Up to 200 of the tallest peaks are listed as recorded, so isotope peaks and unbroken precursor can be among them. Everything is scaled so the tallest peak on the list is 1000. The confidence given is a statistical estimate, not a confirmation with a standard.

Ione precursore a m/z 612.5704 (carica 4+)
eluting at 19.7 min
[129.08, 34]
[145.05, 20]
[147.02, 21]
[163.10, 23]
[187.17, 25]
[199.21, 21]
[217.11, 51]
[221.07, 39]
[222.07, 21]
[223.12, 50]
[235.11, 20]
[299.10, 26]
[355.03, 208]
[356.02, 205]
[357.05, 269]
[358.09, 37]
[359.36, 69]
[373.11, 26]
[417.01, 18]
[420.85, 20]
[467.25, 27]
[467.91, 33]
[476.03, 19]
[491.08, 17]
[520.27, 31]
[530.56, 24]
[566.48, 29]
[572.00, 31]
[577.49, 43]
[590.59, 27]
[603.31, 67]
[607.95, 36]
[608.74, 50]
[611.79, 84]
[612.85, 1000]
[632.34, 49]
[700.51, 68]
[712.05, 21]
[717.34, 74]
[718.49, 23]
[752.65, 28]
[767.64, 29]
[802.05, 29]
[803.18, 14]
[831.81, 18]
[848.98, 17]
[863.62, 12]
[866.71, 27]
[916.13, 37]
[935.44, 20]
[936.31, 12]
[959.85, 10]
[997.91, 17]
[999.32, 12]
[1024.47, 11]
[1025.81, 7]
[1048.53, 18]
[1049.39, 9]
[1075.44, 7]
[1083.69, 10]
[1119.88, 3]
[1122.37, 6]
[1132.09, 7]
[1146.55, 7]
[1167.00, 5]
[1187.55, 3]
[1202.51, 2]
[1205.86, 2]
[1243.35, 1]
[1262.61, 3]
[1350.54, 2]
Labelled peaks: 199.21 -> b4 2+, 359.36 -> y6 2+, 603.31 -> y5-NH3, 632.34 -> y11 2+, 700.51 -> y12 2+, 717.34 -> y6, 718.49 -> y6 isotope, 802.05 -> b15 2+, 916.13 -> y16 2+, 935.44 -> b9, 936.31 -> b9 isotope, 1048.53 -> b10, 1049.39 -> b10 isotope, 1262.61 -> y11
Best hit: KGPNGYGFNLHSDKSKPGQFIR [almost certain, 99%]
Elemental formula: C110H167N33O31 | Precursor error: +0.8 ppm | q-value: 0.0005 | Protein match: Na(+)/H(+) exchange regulatory cofactor NHE-RF1 (Nherf1, P70441) | Residues: 154-175 | Residues the ladder does not order: K1-N4, G5-Y6, G7-N9, S12-S15, P17-R22

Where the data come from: The sample was taken from Mus musculus. The sample: strain: C57BL/6; material: jejunum enterocytes. Digestion enzyme: trypsin. The fragments were produced by HCD. The fragment scans are low resolution (about ±0.5 m/z).